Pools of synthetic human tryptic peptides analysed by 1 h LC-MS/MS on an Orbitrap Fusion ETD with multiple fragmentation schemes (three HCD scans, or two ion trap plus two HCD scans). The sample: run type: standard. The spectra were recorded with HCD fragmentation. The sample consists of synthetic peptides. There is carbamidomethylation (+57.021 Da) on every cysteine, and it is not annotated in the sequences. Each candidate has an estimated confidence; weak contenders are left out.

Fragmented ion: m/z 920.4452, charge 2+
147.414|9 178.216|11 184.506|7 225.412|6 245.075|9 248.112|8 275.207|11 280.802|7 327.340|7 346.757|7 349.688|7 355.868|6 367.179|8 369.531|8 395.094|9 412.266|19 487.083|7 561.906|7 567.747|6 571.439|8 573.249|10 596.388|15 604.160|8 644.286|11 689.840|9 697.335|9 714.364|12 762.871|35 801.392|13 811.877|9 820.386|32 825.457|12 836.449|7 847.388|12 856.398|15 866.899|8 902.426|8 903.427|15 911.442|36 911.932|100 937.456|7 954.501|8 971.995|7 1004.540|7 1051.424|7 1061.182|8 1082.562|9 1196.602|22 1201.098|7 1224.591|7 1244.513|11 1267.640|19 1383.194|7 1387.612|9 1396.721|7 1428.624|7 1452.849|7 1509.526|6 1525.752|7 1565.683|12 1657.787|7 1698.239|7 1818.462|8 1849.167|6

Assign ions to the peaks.
internal DE	245.075
y2	275.207
y3	412.266
b5	573.249
y5	596.388
b6	644.286
y12-NH3^2+	689.840
y13^2+	762.871
y14-NH3^2+	811.877
y14^2+	820.386
y7	825.457
b15^2+	847.388
precursor-H2O^2+	911.442
precursor-NH3^2+	911.932
y8	954.501
y9	1082.562
y10	1196.602
b11	1244.513
y11	1267.640
b13	1428.624
b14	1565.683

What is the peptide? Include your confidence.
SLDEQANQENDALHKK [very strong]

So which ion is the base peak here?
Peak at m/z 911.932, assigned precursor-NH3^2+: the whole peptide after loss of ammonia.

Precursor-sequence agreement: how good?
Theoretical m/z = 920.4452, thus error = 0.0 ppm.

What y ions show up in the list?
y2, y3, y5, y7, y8, y9, y10, y11, y13 and y14.